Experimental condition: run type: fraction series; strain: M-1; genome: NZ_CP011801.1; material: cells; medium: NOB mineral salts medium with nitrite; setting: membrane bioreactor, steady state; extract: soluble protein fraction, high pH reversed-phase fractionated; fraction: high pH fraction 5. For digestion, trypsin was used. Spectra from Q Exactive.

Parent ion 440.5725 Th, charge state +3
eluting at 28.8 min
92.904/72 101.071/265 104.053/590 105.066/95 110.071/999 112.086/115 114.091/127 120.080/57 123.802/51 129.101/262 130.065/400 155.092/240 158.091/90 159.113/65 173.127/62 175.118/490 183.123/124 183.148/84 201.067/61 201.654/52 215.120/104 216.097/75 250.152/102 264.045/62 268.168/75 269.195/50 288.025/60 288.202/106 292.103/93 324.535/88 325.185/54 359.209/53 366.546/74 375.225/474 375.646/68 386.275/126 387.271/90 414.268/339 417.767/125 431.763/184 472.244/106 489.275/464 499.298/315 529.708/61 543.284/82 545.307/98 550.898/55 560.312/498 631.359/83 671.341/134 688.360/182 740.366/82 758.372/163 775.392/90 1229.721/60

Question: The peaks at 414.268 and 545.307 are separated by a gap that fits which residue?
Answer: They sit 131.039 apart, and that matches methionine (M) (residue mass 131.040).

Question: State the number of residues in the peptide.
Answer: Peptide length = 12 residues.

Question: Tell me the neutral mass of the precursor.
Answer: First m/z − 1.00728, then × 3: 1318.696 Da.

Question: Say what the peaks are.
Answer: y1 175.118, y2 288.202, y3 375.225, y4 489.275, y5 560.312, y6 688.360, y7 775.392, b4 414.268, b5 545.307, y1-NH3 158.091, y4-NH3 472.244, y5-NH3 543.284, y6-NH3 671.341, y7-NH3 758.372, a4 386.275, immonium Q 101.071, immonium M 104.053, immonium R-NH3 112.086

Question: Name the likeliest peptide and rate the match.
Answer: KVSVMSQANSLR
Estimated confidence: 99%

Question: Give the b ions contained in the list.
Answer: b4 and b5.

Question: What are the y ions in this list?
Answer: y1, y2, y3, y4, y5, y6 and y7.